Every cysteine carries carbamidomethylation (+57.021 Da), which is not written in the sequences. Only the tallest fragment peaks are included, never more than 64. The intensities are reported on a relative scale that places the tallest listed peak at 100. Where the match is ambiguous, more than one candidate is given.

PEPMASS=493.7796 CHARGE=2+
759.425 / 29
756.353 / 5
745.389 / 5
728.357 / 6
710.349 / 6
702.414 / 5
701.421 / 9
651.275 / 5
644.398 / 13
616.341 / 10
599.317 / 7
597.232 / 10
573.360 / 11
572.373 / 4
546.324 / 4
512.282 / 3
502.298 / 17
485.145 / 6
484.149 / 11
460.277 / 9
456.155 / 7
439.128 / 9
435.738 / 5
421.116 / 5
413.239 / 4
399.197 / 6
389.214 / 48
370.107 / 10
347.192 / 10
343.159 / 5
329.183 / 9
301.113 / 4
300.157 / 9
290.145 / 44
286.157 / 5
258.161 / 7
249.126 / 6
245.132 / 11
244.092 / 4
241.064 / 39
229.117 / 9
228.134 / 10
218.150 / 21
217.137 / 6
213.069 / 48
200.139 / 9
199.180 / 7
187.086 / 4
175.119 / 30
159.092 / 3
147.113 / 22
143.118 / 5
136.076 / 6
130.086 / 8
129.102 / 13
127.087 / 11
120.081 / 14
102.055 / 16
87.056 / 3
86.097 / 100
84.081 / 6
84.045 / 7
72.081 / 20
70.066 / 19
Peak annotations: 84.045 = imm E-18, 84.081 = imm K-17, 86.097 = imm L/I, 87.056 = a2, 102.055 = imm E, 129.102 = y1-18, 130.086 = y1-17, 147.113 = y1, 200.139 = a3, 218.150 = y2, 228.134 = b3, 300.157 = internal IDA, 329.183 = y3-18, 343.159 = b4, 347.192 = y3, 413.239 = internal IDAL, 460.277 = y4, 573.360 = y5, 644.398 = y6, 759.425 = y7
ID: GGIDALIEAK - confident, 99%
Modified residues: none
Precursor mass error: +0.2 ppm
Bonds covered: 7 of 9
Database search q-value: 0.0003
From protein: Uncharacterized protein (PSYICH_LOCUS15704, A0A9P0DBL2)
Stretches of unproven order: G1-I3

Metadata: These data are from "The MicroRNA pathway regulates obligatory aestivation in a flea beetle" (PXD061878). The origin of the sample is Psylliodes chrysocephalus. Sample details: material: whole body, adult females (pool of 4). The digest was prepared with trypsin. Spectra from Q Exactive, fragmentation method HCD.